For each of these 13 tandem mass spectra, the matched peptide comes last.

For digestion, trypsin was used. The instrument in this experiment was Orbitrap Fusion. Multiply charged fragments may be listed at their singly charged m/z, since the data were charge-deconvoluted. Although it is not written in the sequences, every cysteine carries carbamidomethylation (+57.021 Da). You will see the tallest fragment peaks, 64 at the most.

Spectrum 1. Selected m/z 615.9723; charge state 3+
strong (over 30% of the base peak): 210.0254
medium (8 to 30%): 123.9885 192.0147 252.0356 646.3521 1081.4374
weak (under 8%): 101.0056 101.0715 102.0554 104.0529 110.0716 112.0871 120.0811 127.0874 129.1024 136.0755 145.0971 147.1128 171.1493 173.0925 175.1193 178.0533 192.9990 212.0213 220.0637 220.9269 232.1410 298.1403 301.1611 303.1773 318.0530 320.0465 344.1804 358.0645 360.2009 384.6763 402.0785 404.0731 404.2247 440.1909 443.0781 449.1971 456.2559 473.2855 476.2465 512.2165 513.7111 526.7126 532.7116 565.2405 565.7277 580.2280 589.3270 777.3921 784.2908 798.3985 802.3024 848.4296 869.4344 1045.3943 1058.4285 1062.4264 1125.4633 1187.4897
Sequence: TAEKAPEAAEAMGITAER
Match confidence: 0.90
Formula: C76H128N22O29S
Intensity explained: 14%
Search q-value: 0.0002
Observed mass: 1844.895 Da
Assigned peaks:
imm. E 102.0554
imm. M 104.0529
imm. R-NH3 112.0871
a2 145.0971
b2 173.0925
y1 175.1193
y4 476.2465
y5 589.3270
y6 646.3521
y7 777.3921
b8 798.3985
y8 848.4296
b9 869.4344

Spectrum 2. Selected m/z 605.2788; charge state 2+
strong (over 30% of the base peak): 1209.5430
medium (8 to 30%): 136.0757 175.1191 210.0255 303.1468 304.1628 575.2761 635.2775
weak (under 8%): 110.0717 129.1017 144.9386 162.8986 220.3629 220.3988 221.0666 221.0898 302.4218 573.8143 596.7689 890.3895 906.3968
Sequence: YRAEDAAEER
Match confidence: 0.90
Formula: C49H76N16O20
Intensity explained: 78%
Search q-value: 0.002
Observed mass: 1208.543 Da
Assigned peaks:
imm. Y 136.0757
y1 175.1191
b2-NH3 303.1468
y2 304.1628
y5 575.2761
p-NH3²⁺ 596.7689
b5 635.2775
y8 890.3895
b8 906.3968
p 1209.5430

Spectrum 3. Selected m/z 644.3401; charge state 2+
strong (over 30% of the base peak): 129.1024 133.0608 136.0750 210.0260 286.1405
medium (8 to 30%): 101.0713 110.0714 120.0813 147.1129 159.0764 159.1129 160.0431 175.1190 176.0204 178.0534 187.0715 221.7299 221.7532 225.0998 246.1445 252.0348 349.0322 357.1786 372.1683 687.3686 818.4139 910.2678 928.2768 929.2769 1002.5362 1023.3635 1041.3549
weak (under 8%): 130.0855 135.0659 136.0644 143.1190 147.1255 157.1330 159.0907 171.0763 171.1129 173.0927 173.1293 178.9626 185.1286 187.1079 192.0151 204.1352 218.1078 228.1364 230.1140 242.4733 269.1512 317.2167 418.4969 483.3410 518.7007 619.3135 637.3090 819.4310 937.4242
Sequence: DAVAIMGNAQLGK
Match confidence: 0.99
Formula: C54H94N16O18S
Intensity explained: 29%
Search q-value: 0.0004
Observed mass: 1286.666 Da
Assigned peaks:
imm. Q 101.0713
y1-H2O 129.1024
y1-NH3 130.0855
y1 147.1129
a2 159.0764
b2 187.0715
y2-NH3 187.1079
y2 204.1352
b3 286.1405
y3 317.2167
b4 357.1786
y7 687.3686
y8 818.4139
y10 1002.5362

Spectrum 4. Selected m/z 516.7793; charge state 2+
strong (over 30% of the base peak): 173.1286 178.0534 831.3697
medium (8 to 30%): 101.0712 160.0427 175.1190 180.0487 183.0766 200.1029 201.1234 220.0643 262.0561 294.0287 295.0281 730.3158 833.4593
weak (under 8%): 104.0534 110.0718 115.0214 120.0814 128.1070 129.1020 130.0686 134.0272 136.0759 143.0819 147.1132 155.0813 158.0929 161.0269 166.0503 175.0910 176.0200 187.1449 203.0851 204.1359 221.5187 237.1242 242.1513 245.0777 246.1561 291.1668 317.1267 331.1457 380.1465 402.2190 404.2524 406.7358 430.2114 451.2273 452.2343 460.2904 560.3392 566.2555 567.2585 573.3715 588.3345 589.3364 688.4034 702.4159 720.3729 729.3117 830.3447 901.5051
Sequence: MAQEITLAR
Match confidence: 0.90
Formula: C43H77N13O14S
Intensity explained: 10%
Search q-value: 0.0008
Observed mass: 1031.544 Da
Assigned peaks:
imm. Q 101.0712
imm. M 104.0534
y1-NH3 158.0929
a2 175.0910
y1 175.1190
b2 203.0851
y2 246.1561
b3 331.1457
y7-H2O²⁺ 406.7358
y4 460.2904
y5 573.3715
y6 702.4159
y8 901.5051

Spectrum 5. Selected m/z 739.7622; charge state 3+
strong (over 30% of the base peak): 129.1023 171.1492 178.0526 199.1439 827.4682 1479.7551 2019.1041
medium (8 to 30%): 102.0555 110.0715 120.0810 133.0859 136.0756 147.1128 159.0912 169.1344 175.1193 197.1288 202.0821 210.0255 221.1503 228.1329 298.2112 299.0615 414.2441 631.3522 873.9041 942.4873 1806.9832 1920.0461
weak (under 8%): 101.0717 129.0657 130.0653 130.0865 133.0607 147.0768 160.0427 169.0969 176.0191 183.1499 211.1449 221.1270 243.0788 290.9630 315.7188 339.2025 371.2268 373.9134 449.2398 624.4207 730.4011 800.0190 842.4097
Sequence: VVVLGRPPESLKDPVAASVQR
Match confidence: 0.90
Formula: C98H169N29O29
Intensity explained: 60%
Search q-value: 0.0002
Observed mass: 2216.265 Da
Assigned peaks:
imm. Q 101.0717
imm. E 102.0555
PV-CO internal 169.1344
a2 171.1492
y1 175.1193
PV internal 197.1288
b2 199.1439
VQ internal 228.1329
b3 298.2112
PVAA internal 339.2025
y8²⁺ 414.2441
b6 624.4207
y6 631.3522
y8 827.4682
y9 942.4873
y14-NH3 1479.7551
y17 1806.9832
y18 1920.0461
y19 2019.1041

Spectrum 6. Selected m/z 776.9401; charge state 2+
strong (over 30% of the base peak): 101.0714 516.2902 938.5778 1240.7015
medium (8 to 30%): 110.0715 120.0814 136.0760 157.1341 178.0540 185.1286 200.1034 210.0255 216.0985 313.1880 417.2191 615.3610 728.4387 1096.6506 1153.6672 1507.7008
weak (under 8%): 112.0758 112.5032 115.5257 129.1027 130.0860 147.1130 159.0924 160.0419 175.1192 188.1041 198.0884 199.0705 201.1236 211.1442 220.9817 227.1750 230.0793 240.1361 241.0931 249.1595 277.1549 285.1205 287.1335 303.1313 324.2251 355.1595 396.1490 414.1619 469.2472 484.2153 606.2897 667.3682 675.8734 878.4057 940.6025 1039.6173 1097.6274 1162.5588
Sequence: IAQSGGTPLLVVANGR
Match confidence: 0.90
Formula: C67H117N21O21
Intensity explained: 68%
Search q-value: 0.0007
Observed mass: 1551.866 Da
Assigned peaks:
imm. Q 101.0714
a2 157.1341
y1 175.1192
b2 185.1286
QS-CO internal 188.1041
QS-H2O internal 198.0884
AQ internal 200.1034
PL internal 211.1442
QS internal 216.0985
LL internal 227.1750
AQS internal 287.1335
SGGT internal 303.1313
b3 313.1880
y4 417.2191
y5 516.2902
y6 615.3610
y14-H2O²⁺ 675.8734
y7 728.4387
y9 938.5778
y10 1039.6173
y11 1096.6506
y12 1153.6672
y13 1240.7015

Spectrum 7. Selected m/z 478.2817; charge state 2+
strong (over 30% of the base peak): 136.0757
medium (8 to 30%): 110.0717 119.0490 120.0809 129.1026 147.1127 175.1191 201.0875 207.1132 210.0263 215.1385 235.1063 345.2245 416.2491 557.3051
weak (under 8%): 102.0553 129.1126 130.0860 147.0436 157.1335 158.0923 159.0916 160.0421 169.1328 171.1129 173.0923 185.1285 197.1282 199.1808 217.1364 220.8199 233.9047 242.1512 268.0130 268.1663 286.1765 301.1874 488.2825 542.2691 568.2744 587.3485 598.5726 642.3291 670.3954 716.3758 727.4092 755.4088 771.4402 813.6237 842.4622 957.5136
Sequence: IATLPDGLR
Match confidence: 0.99
Formula: C42H74N12O13
Intensity explained: 16%
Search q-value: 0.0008
Observed mass: 954.549 Da
Assigned peaks:
imm. R 129.1126
a2 157.1335
y1-NH3 158.0923
y1 175.1191
b2 185.1285
b3-H2O 268.1663
b3 286.1765
y3 345.2245
y5 557.3051
y6 670.3954
y7 771.4402

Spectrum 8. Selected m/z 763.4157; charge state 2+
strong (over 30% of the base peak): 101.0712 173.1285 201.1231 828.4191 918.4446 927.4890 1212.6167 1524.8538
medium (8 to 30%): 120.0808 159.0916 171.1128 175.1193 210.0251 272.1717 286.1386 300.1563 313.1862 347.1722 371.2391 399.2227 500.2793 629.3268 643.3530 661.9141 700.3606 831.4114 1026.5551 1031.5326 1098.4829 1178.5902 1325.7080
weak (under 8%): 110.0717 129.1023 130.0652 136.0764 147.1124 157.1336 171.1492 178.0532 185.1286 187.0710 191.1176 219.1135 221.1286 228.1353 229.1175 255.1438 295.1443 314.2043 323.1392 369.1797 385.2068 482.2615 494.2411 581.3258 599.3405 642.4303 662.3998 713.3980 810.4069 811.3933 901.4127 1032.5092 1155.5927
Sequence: TVIGEVVQAEEVPR
Match confidence: 0.99
Formula: C66H112N18O23
Intensity explained: 58%
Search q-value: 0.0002
Observed mass: 1524.817 Da
Assigned peaks:
imm. Q 101.0712
IG internal 171.1128
a2 173.1285
y1 175.1193
GE internal 187.0710
b2 201.1231
VQ internal 228.1353
EV internal 229.1175
y2-NH3 255.1438
y2 272.1717
GEV internal 286.1386
IGE internal 300.1563
b3 314.2043
y3 371.2391
GEVV internal 385.2068
VIGE internal 399.2227
b5-H2O 482.2615
b5 500.2793
b6-H2O 581.3258
b6 599.3405
y5 629.3268
y6 700.3606
y7-H2O 810.4069
y7-NH3 811.3933
y7 828.4191
y8 927.4890
b10 1026.5551
b11 1155.5927
y11 1212.6167
y12 1325.7080

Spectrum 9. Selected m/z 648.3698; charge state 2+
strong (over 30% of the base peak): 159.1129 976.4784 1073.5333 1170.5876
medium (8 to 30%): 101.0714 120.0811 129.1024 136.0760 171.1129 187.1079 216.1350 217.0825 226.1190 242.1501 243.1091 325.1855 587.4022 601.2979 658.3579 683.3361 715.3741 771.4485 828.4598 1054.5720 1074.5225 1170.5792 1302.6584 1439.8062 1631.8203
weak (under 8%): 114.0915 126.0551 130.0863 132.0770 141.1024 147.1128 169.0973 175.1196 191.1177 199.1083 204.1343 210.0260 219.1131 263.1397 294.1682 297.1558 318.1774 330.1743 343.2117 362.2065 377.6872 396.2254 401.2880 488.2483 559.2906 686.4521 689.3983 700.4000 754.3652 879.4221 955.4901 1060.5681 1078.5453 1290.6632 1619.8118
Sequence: IQVQLIGPDGQK
Match confidence: 0.90
Formula: C57H98N16O18
Intensity explained: 9%
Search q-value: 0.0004
Observed mass: 1294.725 Da
Assigned peaks:
imm. Q 101.0714
y1-H2O 129.1024
y1-NH3 130.0863
y1 147.1128
b2 242.1501
y6 601.2979
y10 1054.5720

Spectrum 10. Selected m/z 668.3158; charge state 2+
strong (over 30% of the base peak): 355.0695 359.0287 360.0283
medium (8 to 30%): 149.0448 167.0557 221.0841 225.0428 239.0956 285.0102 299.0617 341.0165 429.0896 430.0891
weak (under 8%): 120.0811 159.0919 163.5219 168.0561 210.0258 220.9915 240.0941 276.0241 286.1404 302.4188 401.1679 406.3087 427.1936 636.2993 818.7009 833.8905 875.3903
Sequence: DGLDWLMAEGTK
Match confidence: 0.90
Formula: C58H90N14O20S
Intensity explained: 5%
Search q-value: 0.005
Observed mass: 1334.617 Da
Assigned peaks:
imm. W 159.0919
b3 286.1404
b4 401.1679
y6 636.2993

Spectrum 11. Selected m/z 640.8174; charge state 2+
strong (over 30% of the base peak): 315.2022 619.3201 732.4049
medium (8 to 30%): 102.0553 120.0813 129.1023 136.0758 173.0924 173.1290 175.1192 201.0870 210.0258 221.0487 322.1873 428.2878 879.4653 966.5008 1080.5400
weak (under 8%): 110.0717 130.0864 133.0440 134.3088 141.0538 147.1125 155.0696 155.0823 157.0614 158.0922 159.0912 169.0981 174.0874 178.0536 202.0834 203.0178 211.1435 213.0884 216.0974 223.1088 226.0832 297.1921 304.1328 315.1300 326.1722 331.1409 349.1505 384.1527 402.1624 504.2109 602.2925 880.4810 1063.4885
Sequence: AENSFLPAEFR
Match confidence: 0.99
Formula: C58H85N15O18
Intensity explained: 65%
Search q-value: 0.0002
Observed mass: 1279.620 Da
Assigned peaks:
imm. E 102.0553
imm. F 120.0813
y1-NH3 158.0922
PA internal 169.0981
a2 173.0924
NS-CO internal 174.0874
y1 175.1192
b2 201.0870
NS internal 202.0834
LP internal 211.1435
b3 315.1300
y2 322.1873
NSF-H2O internal 331.1409
NSF internal 349.1505
b4-H2O 384.1527
b4 402.1624
y5-NH3 602.2925
y5 619.3201
y6 732.4049
y7 879.4653
y8 966.5008
y9 1080.5400

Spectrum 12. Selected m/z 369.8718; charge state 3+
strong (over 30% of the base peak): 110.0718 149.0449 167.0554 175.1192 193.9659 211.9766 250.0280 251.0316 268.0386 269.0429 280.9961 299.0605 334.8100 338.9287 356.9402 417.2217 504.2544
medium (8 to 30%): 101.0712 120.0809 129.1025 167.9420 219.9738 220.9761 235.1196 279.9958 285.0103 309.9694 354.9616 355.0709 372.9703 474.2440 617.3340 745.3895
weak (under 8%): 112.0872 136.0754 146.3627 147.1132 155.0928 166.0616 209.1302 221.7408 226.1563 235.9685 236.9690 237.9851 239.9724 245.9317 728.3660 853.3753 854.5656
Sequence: KPHQLSGGQR
Match confidence: 0.99
Formula: C46H78N18O14
Intensity explained: 21%
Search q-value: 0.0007
Observed mass: 1106.594 Da
Assigned peaks:
imm. Q 101.0712
imm. H 110.0718
imm. R-NH3 112.0872
y1 175.1192
b2-NH3 209.1302
b2 226.1563
y4 417.2217
b4-NH3 474.2440
y5 504.2544
y6 617.3340
y7-NH3 728.3660
y7 745.3895

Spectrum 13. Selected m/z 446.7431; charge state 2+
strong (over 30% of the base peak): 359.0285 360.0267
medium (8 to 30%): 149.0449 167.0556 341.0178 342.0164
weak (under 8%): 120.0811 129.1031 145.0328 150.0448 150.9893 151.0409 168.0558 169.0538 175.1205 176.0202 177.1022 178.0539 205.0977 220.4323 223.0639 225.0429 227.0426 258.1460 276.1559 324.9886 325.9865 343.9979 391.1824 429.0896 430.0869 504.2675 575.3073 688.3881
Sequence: GFIALDEK
Match confidence: 0.90
Formula: C41H65N9O13
Intensity explained: 9%
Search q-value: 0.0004
Observed mass: 891.472 Da
Assigned peaks:
imm. F 120.0811
y1-H2O 129.1031
a2 177.1022
b2 205.0977
y2-H2O 258.1460
y2 276.1559
y3 391.1824
y4 504.2675
y5 575.3073
y6 688.3881